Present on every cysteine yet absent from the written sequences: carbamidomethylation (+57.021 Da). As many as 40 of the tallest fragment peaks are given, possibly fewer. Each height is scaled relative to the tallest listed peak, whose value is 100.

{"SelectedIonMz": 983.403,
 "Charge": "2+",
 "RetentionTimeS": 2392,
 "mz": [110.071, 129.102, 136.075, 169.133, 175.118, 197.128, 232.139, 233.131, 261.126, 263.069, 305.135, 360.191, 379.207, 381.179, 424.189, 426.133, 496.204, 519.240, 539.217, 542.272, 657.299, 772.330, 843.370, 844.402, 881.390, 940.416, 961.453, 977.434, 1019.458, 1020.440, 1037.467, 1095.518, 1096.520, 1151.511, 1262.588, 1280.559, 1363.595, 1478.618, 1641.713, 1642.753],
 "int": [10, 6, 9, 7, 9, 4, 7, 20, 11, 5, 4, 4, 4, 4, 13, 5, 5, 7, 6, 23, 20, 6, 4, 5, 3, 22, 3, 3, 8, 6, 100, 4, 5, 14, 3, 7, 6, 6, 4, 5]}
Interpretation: M(+15.99)LYDM(+15.99)ENPPADDYFGR
Estimated confidence: 0.99
PTMs: oxidation on M1 and oxidation on M5 | Elemental formula: C85H120N20O30S2 | Matched intensity: 84% | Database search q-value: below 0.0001 | Protein's organism: Mus musculus | Observed mass: 1964.791 Da | Order not fixed by the main ion series: M1-L2
Identified fragments: 175.118 [y1 +R]; 232.139 [y2 +G]; 379.207 [y3 +F]; 542.272 [y4 +Y]; 657.299 [y5 +D]; 772.330 [y6 +D]; 843.370 [y7 +A]; 940.416 [y8 +P]; 1037.467 [y9 +P]; 519.240 [y9 2+]; 1151.511 [y10 +N]; 1280.559 [y11 +E]; 261.126 [b2 +M(+15.99)L]; 424.189 [b3 +Y]; 539.217 [b4 +D]; 1019.458 [y9-H2O]; 1020.440 [y9-NH3]; 1363.595 [y12-CH4SO]; 1478.618 [y13-CH4SO]; 197.128 [b2-CH4SO]; 360.191 [b3-CH4SO]; 233.131 [a2]; 263.069 [DM(+15.99) internal]; 381.179 [PPAD internal]; 426.133 [YDM(+15.99) internal]; 496.204 [PPADD internal]; 136.075 [immonium Y]

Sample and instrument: The material is from Mus musculus. Experimental condition: material: keratinocytes; genotype: Cre-inducible TurboID-MAP3K1 transgenic. Proteins were subjected to digestion with trypsin. The peptide ions were fragmented by HCD; the mass spectrometer was Orbitrap Eclipse.